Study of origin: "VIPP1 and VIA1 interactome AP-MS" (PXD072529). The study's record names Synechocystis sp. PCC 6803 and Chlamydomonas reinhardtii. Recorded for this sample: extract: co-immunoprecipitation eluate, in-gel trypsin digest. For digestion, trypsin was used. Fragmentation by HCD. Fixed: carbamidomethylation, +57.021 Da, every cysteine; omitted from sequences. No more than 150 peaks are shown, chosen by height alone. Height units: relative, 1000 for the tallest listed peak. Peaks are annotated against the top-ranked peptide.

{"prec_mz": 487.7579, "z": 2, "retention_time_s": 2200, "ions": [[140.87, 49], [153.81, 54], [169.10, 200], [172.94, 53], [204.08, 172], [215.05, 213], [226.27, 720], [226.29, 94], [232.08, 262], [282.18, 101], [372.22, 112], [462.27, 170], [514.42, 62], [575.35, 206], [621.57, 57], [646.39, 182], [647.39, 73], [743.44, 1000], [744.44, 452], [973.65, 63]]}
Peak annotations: y4 462.27; y5 575.35; y6 646.39; y7 743.44; y7++ 372.22; b2 232.08; a2 204.08; int PA 169.10; int PAI 282.18; y6 iso1 647.39; y7 iso1 744.44
Match: ACPAIISSR (prob. 99%)
Modified residues: only the fixed ones
Formula: C40H71N13O13S
Calculated mass: 973.5015 Da
Precursor error: -0.3 ppm
Cleavages seen: 4 of 8
Organism: Chlamydomonas reinhardtii
Neutral mass: 973.501 Da
Residues the ladder does not order: A1-C2, I6-R9